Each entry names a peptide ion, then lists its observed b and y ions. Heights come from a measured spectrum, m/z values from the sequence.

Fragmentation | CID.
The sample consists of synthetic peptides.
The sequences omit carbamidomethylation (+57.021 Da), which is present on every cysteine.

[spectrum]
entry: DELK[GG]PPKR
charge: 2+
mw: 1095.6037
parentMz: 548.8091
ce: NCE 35
175.119;0.01 "y1"
245.077;0.13 "b2"
358.161;0.09 "b3"
370.232;0.12 "y5++"
400.267;0.01 "y3"
426.774;0.17 "y6++"
491.296;0.39 "y7++"
497.319;1.00 "y4"
600.299;0.20 "b4"
739.457;0.09 "y5"
852.541;0.03 "y6"

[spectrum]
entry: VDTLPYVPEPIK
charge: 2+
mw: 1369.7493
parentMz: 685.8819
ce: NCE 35
215.103;0.02 "b2"
316.150;0.11 "b3"
357.250;0.03 "y3"
429.234;0.14 "b4"
471.768;0.16 "y8++"
526.287;0.01 "b5"
528.310;0.03 "y9++"
578.834;0.02 "y10++"
583.345;0.17 "y5"
636.348;0.01 "y11++"
788.419;0.07 "b7"
845.477;0.03 "y7"
942.529;1.00 "y8"
1014.514;0.02 "b9"
1055.614;0.03 "y9"
1156.661;0.03 "y10"
1224.651;0.02 "b11"

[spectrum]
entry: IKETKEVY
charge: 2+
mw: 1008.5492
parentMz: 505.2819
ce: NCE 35
182.081;0.19 "y1"
242.186;0.22 "b2"
281.150;0.09 "y2"
300.689;0.05 "b5++"
320.171;0.01 "y5++"
365.211;0.04 "b6++"
371.229;0.13 "b3"
410.192;0.02 "y3"
414.745;0.53 "b7++"
448.740;0.70 "y7++"
472.277;0.04 "b4"
538.287;0.06 "y4"
600.372;0.06 "b5"
639.335;0.25 "y5"
729.414;0.08 "b6"
768.377;1.00 "y6"
828.483;0.26 "b7"
896.472;0.06 "y7"

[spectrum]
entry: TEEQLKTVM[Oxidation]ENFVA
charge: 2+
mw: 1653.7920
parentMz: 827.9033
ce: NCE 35
360.140;0.01 "b3"
450.235;0.01 "y4"
488.199;0.03 "b4"
538.768;0.02 "b9++"
579.277;0.03 "y5"
584.308;0.02 "y10++"
601.283;0.12 "b5"
603.290;0.01 "b10++"
660.311;0.14 "b11++"
712.858;0.06 "y12++"
726.313;0.16 "y6"
729.378;0.14 "b6"
733.845;1.00 "b12++"
777.379;0.03 "y13++"
783.379;0.65 "b13++"
926.429;0.05 "y8"
929.494;0.09 "b8"
1054.524;0.08 "y9"
1076.529;0.08 "b9"
1167.608;0.03 "y10"
1205.572;0.08 "b10"
1295.666;0.01 "y11"
1319.615;0.06 "b11"
1466.683;0.04 "b12"

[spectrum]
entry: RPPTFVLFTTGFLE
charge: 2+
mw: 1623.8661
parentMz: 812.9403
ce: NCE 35
261.145;0.04 "y2"
408.213;0.02 "y3"
465.234;0.05 "y4"
566.282;0.09 "y5"
580.827;0.02 "b10++"
599.330;0.03 "b5"
609.338;0.10 "b11++"
667.330;0.24 "y6"
682.872;0.33 "b12++"
698.398;0.12 "b6"
739.414;1.00 "b13++"
927.482;0.06 "y8"
958.551;0.12 "b8"
1026.551;0.01 "y9"
1059.599;0.12 "b9"
1160.646;0.09 "b10"
1173.619;0.02 "y10"
1217.668;0.06 "b11"
1364.736;0.13 "b12"
1371.719;0.02 "y12"

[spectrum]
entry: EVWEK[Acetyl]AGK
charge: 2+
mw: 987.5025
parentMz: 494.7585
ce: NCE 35
147.113;0.03 "y1"
204.134;0.34 "y2"
229.118;0.15 "b2"
275.171;0.41 "y3"
380.703;1.00 "y6++"
415.198;0.04 "b3"
430.237;0.02 "y7++"
445.277;0.61 "y4"
544.240;0.03 "b4"
574.320;0.52 "y5"
714.346;0.02 "b5"
760.399;0.55 "y6"
785.383;0.06 "b6"
842.404;0.04 "b7"
859.467;0.01 "y7"

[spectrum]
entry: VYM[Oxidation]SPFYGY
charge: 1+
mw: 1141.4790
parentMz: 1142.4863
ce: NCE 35
402.166;0.06 "y3"
497.206;0.03 "b4"
549.234;0.03 "y4"
594.259;0.06 "b5"
646.287;1.00 "y5"
733.319;0.53 "y6"
741.328;0.26 "b6"
880.355;0.26 "y7"
904.391;0.87 "b7"
961.412;0.56 "b8"
1043.418;0.03 "y8"

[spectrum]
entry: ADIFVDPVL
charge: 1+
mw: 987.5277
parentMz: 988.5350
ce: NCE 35
300.155;0.07 "b3"
328.223;0.10 "y3"
443.250;0.21 "y4"
447.224;0.07 "b4"
542.318;0.10 "y5"
546.292;0.18 "b5"
661.319;0.72 "b6"
689.387;0.11 "y6"
758.372;0.11 "b7"
802.471;0.07 "y7"
857.440;1.00 "b8"
917.498;0.01 "y8"

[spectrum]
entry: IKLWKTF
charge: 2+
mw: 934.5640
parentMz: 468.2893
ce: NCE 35
166.086;0.14 "y1"
242.186;0.32 "b2"
267.134;0.10 "y2"
355.270;0.12 "b3"
385.750;0.14 "b6++"
395.229;0.16 "y3"
411.747;0.40 "y6++"
541.350;0.04 "b4"
581.308;0.22 "y4"
669.445;0.16 "b5"
694.392;1.00 "y5"
770.492;0.15 "b6"
822.487;0.06 "y6"

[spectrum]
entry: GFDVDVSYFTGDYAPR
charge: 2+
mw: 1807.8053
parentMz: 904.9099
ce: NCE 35
272.172;0.13 "y2"
320.124;0.06 "b3"
343.209;0.17 "y3"
419.193;0.07 "b4"
506.272;0.21 "y4"
534.219;0.10 "b5"
588.770;0.01 "y10++"
621.299;0.16 "y5"
633.288;0.38 "b6"
678.321;0.49 "y6"
720.320;0.21 "b7"
745.352;0.07 "y13++"
779.368;0.54 "y7"
802.865;0.01 "y14++"
876.399;0.03 "y15++"
883.383;0.27 "b8"
926.437;0.70 "y8"
1030.452;0.20 "b9"
1089.500;0.40 "y9"
1131.499;0.23 "b10"
1176.532;1.00 "y10"
1188.521;0.07 "b11"
1275.600;0.18 "y11"
1303.548;0.09 "b12"
1390.627;0.21 "y12"
1466.611;0.20 "b13"
1489.696;0.02 "y13"
1537.648;0.33 "b14"

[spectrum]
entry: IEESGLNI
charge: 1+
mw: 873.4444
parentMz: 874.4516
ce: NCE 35
359.229;0.04 "y3"
372.177;0.14 "b3"
416.250;0.04 "y4"
459.209;0.07 "b4"
503.282;0.26 "y5"
516.230;0.23 "b5"
629.314;1.00 "b6"
632.325;0.41 "y6"
743.357;0.97 "b7"
761.368;0.12 "y7"

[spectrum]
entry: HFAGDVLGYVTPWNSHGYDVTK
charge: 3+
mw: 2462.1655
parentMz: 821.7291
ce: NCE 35
285.135;0.18 "b2"
341.674;0.04 "y6++"
347.229;0.09 "y3"
356.172;0.02 "b3"
399.201;0.04 "b8++"
410.203;0.04 "y7++"
413.193;0.02 "b4"
453.719;0.04 "y8++"
462.256;0.07 "y4"
480.732;0.04 "b9++"
510.741;0.07 "y9++"
528.220;0.16 "b5"
530.267;0.09 "b10++"
580.790;0.16 "b11++"
603.781;0.04 "y10++"
625.319;0.09 "y5"
627.289;0.11 "b6"
629.317;0.07 "b12++"
652.307;0.42 "y11++"
682.341;0.24 "y6"
702.831;0.38 "y12++"
722.356;0.13 "b13++"
740.373;0.31 "b7"
752.365;0.09 "y13++"
779.378;0.11 "b14++"
797.394;0.40 "b8"
833.897;0.04 "y14++"
862.407;0.16 "y15++"
891.423;0.11 "b16++"
906.432;0.09 "y8"
918.949;0.09 "y16++"
919.934;0.13 "b17++"
960.457;0.36 "b9"
968.484;0.16 "y17++"
1001.466;0.09 "b18++"
1020.474;0.11 "y9"
1025.997;0.07 "y18++"
1054.508;0.22 "y19++"
1058.979;0.07 "b19++"
1059.526;0.44 "b10"
1090.026;1.00 "y20++"
1108.513;0.11 "b20++"
1159.037;0.09 "b21++"
1160.573;0.33 "b11"
1163.561;0.31 "y21++"
1206.554;0.07 "y10"
1303.607;0.42 "y11"
1404.654;0.09 "y12"

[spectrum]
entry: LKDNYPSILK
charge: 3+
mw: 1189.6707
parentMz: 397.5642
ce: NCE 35
147.113;0.03 "y1"
230.660;0.01 "y4++"
242.186;0.03 "b2"
260.197;0.03 "y2"
279.186;0.55 "y5++"
317.663;0.69 "b5++"
357.213;0.10 "b3"
360.718;0.03 "y6++"
366.190;0.08 "b6++"
373.281;0.04 "y3"
460.313;0.19 "y4"
466.248;0.04 "b8++"
471.256;0.08 "b4"
475.253;0.03 "y8++"
522.790;0.03 "b9++"
539.301;0.42 "y9++"
557.366;1.00 "y5"
634.320;0.19 "b5"

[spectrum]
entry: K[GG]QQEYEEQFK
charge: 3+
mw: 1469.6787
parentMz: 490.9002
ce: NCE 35
147.113;0.03 "y1"
186.106;0.01 "b2++"
250.135;0.02 "b3++"
276.145;0.04 "y4++"
294.181;0.14 "y2"
314.656;0.25 "b4++"
340.666;0.09 "y5++"
371.204;0.14 "b2"
396.188;0.58 "b5++"
422.240;0.62 "y3"
460.709;0.73 "b6++"
499.262;0.12 "b3"
525.230;0.09 "b7++"
551.282;0.90 "y4"
589.260;0.16 "b8++"
628.305;0.48 "b4"
662.794;0.24 "b9++"
680.325;1.00 "y5"
791.368;0.32 "b5"
843.388;0.29 "y6"
920.411;0.03 "b6"
972.431;0.01 "y7"